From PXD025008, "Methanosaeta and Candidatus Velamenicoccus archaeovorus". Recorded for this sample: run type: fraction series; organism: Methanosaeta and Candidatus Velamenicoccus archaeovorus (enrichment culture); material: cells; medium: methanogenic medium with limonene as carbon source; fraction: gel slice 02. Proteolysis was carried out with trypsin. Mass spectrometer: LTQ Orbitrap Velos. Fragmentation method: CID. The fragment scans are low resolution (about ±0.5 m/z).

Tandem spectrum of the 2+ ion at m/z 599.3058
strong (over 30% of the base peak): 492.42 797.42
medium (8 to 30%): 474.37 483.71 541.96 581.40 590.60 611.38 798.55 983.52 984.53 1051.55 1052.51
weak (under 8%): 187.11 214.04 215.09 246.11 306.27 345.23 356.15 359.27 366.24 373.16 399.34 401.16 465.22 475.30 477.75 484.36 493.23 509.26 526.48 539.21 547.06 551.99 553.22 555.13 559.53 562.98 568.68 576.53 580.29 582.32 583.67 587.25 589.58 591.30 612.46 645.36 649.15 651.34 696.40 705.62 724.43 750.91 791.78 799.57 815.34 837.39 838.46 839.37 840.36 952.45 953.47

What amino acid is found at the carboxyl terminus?
Lysine [K].

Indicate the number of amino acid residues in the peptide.
9 amino acid residues.

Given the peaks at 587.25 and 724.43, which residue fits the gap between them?
A gap of 137.18 fits histidine (H), residue mass 137.06.

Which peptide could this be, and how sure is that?
DVWWHDLVK
ID confidence: 99%

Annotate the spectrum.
[(492.42, "y7(2+)"), (797.42, "y6"), (611.38, "y5"), (541.96, "y8(2+)"), (798.55, "y6 M+1"), (590.60, "parent-18(2+)"), (983.52, "y7"), (1051.55, "b8"), (474.37, "y4"), (984.53, "y7 M+1"), (1052.51, "b8 M+1"), (401.16, "b3"), (839.37, "b6"), (587.25, "b4"), (952.45, "b7"), (612.46, "y5 M+1"), (724.43, "b5"), (359.27, "y3"), (187.11, "a2"), (373.16, "a3"), (953.47, "b7 M+1"), (475.30, "y4 M+1"), (696.40, "a5"), (215.09, "b2"), (840.36, "b6 M+1")]

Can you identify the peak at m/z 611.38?
The ion at m/z 611.38 is y5, corresponding to the last 5 residues (HDLVK), charge 1+.